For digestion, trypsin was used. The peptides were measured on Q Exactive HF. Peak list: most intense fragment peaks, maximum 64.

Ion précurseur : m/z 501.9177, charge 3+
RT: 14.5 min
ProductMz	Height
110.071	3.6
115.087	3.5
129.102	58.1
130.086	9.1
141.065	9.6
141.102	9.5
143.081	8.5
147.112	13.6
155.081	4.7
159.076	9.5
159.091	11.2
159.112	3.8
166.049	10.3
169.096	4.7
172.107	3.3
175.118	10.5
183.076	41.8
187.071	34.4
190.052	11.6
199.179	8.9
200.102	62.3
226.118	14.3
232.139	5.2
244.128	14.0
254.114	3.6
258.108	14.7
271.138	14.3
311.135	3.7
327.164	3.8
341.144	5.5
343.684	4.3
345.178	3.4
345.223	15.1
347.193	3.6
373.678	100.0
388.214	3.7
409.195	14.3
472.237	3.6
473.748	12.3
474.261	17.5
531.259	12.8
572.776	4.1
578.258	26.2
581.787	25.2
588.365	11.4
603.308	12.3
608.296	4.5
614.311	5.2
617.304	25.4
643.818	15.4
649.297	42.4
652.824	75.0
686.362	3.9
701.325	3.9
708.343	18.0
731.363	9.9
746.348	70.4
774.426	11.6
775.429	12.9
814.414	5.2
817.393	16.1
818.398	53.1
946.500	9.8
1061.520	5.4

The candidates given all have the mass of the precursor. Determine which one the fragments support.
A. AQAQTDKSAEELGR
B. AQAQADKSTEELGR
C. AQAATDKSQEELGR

Answer: C

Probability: 99%
Annotation:
  175.118 y1
  232.139 y2
  345.223 y3
  474.261 y4
  603.308 y5
  731.363 y6
  818.398 y7
  946.500 y8
  473.748 y8++
  1061.520 y9
  531.259 y9++
  581.787 y10++
  617.304 y11++
  652.824 y12++
  200.102 b2
  271.138 b3
  572.776 y10-H2O++
  608.296 y11-H2O++
  643.818 y12-H2O++
  708.343 y13-NH3++
  183.076 b2-NH3
  254.114 b3-NH3
  172.107 a2
  115.087 int AA-CO
  143.081 int AA
  244.128 int DK
  258.108 int QE
  327.164 int TDK-H2O
  345.178 int TDK